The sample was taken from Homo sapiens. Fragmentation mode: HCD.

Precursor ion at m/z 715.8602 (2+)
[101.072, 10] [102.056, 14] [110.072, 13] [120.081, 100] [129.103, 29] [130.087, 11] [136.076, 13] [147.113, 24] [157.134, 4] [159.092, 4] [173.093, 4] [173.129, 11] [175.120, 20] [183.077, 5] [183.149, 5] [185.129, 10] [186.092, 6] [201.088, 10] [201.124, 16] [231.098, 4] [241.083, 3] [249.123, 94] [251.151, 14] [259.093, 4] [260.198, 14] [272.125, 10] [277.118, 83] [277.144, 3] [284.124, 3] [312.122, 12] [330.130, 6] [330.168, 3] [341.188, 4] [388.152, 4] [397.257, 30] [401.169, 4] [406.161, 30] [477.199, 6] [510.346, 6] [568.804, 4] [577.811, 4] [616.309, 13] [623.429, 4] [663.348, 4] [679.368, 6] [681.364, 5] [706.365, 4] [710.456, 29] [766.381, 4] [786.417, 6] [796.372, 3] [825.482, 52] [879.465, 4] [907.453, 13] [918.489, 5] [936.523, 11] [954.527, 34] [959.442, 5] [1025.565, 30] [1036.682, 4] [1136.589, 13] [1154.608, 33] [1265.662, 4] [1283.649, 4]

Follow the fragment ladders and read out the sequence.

The precursor has m/z 715.8602 and charge 2+, which gives a neutral mass of 1429.706 Da.

y ladder, starting at 19.018 for water plus a proton, read from the C-terminus:
y1 147.113: +128.095 = K
y2 260.198: +113.085 = L/I
y3 397.257: +137.059 = H
y4 510.346: +113.089 = L/I
y5 623.429: +113.083 = L/I
y6 710.456: +87.027 = S
y7 825.482: +115.026 = maybe D
y8 954.527: +129.045 = E
y9 1025.565: +71.038 = A
y10 1154.608: +129.043 = E
y11 1283.649: +129.041 = E
From the final y ion to the full peptide (MH+): 147.06 = F

b series, N-terminal residue first, counted from a proton (1.007):
b2 277.118: +276.111 = a gap (could be E + F, in either order)
b3 406.161: +129.043 = E
b4 477.199: +71.038 = A

Sequence with mass gaps: FEEAE(115.026 Da)SLLHLK. L is written for L/I.

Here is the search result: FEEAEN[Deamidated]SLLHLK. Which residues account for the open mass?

- N[Deamidated]: calculated 115.027, observed 115.026
Calculated mass 1429.709 Da; observed 1429.706 Da.

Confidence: 99%
Assigned peaks: 102.056: Imm-E, 110.072: Imm-H, 120.081: Imm-F, 129.103: y1-H2O, 130.087: y1-NH3, 147.113: y1, 173.093: int EA-CO, 173.129: int SL-CO, 183.077: int EA-H2O, 201.088: int EA, 201.124: int SL, 231.098: int EE-CO, 241.083: int EE-H2O, 249.123: a2, 251.151: int LH, 259.093: int EE, 260.198: y2, 277.118: b2, 312.122: int EEA-H2O, 330.130: int EEA, 388.152: b3-H2O, 397.257: y3, 406.161: b3, 477.199: b4, 510.346: y4, 568.804: y10-H2O(2+), 577.811: y10(2+), 623.429: y5, 710.456: y6, 825.482: y7, 936.523: y8-H2O, 954.527: y8, 1025.565: y9, 1136.589: y10-H2O, 1154.608: y10, 1283.649: y11